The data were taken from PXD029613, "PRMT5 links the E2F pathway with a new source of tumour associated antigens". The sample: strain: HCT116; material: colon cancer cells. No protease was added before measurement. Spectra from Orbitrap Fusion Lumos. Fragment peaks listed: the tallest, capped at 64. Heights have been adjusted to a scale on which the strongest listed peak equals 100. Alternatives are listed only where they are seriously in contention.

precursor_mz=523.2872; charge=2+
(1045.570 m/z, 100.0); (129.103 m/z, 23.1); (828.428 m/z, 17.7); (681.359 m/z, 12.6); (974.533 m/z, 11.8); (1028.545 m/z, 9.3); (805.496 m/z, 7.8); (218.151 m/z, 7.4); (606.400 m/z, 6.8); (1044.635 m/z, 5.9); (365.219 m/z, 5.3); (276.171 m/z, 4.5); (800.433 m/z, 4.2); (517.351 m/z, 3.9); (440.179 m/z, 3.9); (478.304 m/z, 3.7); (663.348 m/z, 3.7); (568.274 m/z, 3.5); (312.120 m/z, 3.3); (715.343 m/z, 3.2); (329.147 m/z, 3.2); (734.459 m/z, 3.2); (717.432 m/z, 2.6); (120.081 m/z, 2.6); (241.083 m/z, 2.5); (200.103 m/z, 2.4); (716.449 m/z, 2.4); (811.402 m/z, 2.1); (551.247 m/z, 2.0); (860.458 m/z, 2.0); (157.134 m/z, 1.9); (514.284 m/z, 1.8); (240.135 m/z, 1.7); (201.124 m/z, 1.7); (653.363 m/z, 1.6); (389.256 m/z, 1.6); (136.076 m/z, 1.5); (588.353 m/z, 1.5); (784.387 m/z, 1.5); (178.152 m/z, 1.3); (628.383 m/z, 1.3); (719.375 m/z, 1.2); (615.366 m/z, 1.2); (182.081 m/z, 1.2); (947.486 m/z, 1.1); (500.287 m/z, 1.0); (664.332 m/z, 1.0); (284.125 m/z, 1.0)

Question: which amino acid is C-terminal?
Alanine (A).

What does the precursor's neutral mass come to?
The value is 1044.560 Da, the product of (m/z − 1.00728) and 2.

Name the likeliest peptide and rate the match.
[Gln->pyro-Glu]-QEAQKIFKA (near certain, 99%)

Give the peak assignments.
218.151 is y2 | 365.219 is y3 | 478.304 is y4 | 606.400 is y5 | 734.459 is y6 | 805.496 is y7 | 241.083 is b2 | 312.120 is b3 | 440.179 is b4 | 568.274 is b5 | 681.359 is b6 | 828.428 is b7 | 201.124 is y2-NH3 | 717.432 is y6-NH3 | 551.247 is b5-NH3 | 663.348 is b6-H2O | 664.332 is b6-NH3 | 811.402 is b7-NH3 | 284.125 is a3 | 653.363 is a6 | 800.433 is a7 | 514.284 is precursor-H2O^2 | 1045.570 is precursor | 329.147 is internal EAQ | 389.256 is internal KIF | 517.351 is internal KIFK | 120.081 is immonium F